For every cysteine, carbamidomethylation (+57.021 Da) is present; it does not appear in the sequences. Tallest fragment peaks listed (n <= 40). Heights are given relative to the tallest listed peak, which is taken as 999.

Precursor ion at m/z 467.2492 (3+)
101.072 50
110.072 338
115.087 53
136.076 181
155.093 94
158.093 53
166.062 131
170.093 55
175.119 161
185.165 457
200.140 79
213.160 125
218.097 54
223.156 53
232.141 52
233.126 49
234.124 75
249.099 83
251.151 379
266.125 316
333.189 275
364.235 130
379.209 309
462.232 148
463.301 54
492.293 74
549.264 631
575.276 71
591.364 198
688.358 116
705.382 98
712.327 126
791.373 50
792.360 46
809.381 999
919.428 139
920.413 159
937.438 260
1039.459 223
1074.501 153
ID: VLIHQPYSETGR, probability 99%
Theoretical neutral mass: 1398.7256 Da
Intensity explained: 83%
Protein match: ATP-dependent Clp protease proteolytic subunit (clpP2, A0ABY3Z684)
Measured neutral mass: 1398.726 Da
Residues whose order the peaks leave open: V1-L2
Annotated peaks: 809.381 is y7+, 549.264 is y5+, 185.165 is a2+, 251.151 is internal-IH, 110.072 is immonium H, 266.125 is internal-HQ, 379.209 is internal-IHQ, 333.189 is y3+, 937.438 is y8+, 591.364 is b5+, 136.076 is immonium Y, 175.119 is y1+, 920.413 is y8-NH3+, 1074.501 is y9+, 462.232 is y4+, 919.428 is y8-H2O+, 364.235 is internal-LIH, 712.327 is y6+, 213.160 is b2+, 492.293 is internal-LIHQ, 463.301 is b4+, 223.156 is internal-IH-CO, 158.093 is y1-NH3+, 232.141 is y2+, 791.373 is y7-H2O+, 101.072 is immonium Q, 792.360 is y7-NH3+

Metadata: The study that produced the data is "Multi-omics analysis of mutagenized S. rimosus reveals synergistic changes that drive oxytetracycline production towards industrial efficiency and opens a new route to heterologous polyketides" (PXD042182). The sample derives from Streptomyces rimosus subsp. rimosus. Conditions of this sample: material: cells. Peptides were produced with trypsin as the protease. Which instrument? Q Exactive HF. The peak lists were processed by MaxQuant, which moves fragments of known charge to their 1+ m/z.